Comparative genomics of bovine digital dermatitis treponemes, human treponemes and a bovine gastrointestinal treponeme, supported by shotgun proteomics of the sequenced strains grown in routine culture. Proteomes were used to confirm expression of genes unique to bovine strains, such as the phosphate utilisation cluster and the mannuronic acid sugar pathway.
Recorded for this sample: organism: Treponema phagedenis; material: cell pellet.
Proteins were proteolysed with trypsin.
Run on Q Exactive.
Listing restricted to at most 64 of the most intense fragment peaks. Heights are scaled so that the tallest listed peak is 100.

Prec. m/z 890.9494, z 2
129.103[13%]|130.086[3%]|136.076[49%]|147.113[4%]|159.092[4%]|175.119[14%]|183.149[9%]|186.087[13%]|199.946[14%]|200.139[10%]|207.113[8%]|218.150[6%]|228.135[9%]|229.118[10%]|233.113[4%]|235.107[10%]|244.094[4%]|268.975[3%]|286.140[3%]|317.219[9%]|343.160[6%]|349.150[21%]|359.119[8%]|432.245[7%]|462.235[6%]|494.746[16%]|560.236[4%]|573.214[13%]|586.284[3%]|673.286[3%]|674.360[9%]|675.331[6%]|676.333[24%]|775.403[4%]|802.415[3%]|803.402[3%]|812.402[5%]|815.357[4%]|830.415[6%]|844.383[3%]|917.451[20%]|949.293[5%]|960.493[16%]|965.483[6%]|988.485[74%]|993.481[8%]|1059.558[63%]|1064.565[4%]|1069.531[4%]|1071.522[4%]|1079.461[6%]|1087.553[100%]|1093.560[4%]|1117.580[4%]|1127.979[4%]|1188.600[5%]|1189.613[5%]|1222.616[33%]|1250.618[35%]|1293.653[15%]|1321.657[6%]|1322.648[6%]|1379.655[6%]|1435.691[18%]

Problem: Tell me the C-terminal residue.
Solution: V, that is, valine.

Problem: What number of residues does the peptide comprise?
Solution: Peptide length = 15 residues.

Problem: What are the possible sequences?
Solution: RQFIEENAVYANLDV
Reliability: 99%

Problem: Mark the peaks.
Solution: 136.076 imm Y | 186.087 internal NA | 200.139 internal NL-CO | 207.113 internal YA-CO | 228.135 internal NL | 229.118 internal LD | 233.113 y2+ | 235.107 internal YA | 244.094 internal EN | 343.160 internal NLD | 349.150 internal YAN | 462.235 internal YANL | 494.746 b8++ | 674.360 b5+ | 676.333 y6-H2O+ | 775.403 y7-H2O+ | 803.402 b6+ | 917.451 b7+ | 960.493 a8+ | 988.485 b8+ | 1059.558 a9+ | 1087.553 b9+ | 1222.616 a10+ | 1250.618 b10+ | 1293.653 a11+ | 1321.657 b11+ | 1435.691 b12+
Looks chimeric with: FGDRPAVSYVSAEPLTYNDFYEK, charge 3, m/z 890.09; its peaks: 147.113 y1+ | 586.284 y4+ | 815.357 y6+ | 830.415 b8+ | 993.481 b9+ | 1079.461 y8+ | 1379.655 b13+